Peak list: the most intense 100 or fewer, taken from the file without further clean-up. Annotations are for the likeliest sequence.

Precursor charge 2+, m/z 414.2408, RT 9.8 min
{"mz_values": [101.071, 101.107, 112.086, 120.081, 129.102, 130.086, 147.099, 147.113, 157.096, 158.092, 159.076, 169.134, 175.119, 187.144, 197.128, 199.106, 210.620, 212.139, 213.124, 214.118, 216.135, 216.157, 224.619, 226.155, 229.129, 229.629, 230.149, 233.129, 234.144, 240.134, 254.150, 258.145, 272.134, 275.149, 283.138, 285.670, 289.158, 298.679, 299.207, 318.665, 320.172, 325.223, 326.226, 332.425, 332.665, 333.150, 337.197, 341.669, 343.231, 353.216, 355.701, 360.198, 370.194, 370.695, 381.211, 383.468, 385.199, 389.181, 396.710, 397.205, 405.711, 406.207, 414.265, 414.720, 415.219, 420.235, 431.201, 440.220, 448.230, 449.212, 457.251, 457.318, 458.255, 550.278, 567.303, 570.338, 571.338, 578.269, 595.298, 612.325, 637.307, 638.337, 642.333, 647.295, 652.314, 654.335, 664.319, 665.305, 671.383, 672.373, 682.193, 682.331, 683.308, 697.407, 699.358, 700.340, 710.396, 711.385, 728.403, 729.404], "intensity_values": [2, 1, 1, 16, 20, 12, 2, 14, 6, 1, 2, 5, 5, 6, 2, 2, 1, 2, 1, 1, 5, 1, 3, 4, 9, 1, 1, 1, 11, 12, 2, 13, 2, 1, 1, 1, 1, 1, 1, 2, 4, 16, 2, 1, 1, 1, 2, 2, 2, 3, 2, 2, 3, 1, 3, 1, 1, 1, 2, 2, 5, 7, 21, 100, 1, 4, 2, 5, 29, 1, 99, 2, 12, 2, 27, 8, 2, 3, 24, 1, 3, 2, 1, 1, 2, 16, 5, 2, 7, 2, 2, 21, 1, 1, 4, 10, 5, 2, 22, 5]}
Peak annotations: 112.086 -> imm R-NH3; 129.102 -> a2; 157.096 -> b2; 158.092 -> y1-NH3; 159.076 -> internal GT; 175.119 -> y1; 229.129 -> y4^2; 229.629 -> y4^2+i; 230.149 -> a3; 240.134 -> b3-H2O; 258.145 -> b3; 272.134 -> y2-NH3; 283.138 -> internal PAN; 285.670 -> y5^2; 289.158 -> y2; 353.216 -> b4-H2O; 355.701 -> y7-H2O^2; 360.198 -> y3; 440.220 -> y4-NH3; 457.251 -> y4; 458.255 -> y4+i; 570.338 -> y5; 571.338 -> y5+i; 671.383 -> y6; 710.396 -> y7-H2O; 711.385 -> y7-NH3; 728.403 -> y7; 729.404 -> y7+i
Putative IDs:
- VGTIPANR - 0.99
PTMs: none; Elemental formula: C35H62N12O11; Theoretical neutral mass: 826.4661 Da; Share of listed intensity explained: 36%; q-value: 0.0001; Species: Akkermansia muciniphila; Residues whose order the peaks leave open: none

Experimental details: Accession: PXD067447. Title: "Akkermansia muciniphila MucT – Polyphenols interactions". Species of origin: Akkermansia muciniphila ATCC BAA-835. Digest: trypsin. Instrument: Orbitrap Exploris 480; fragmentation: HCD.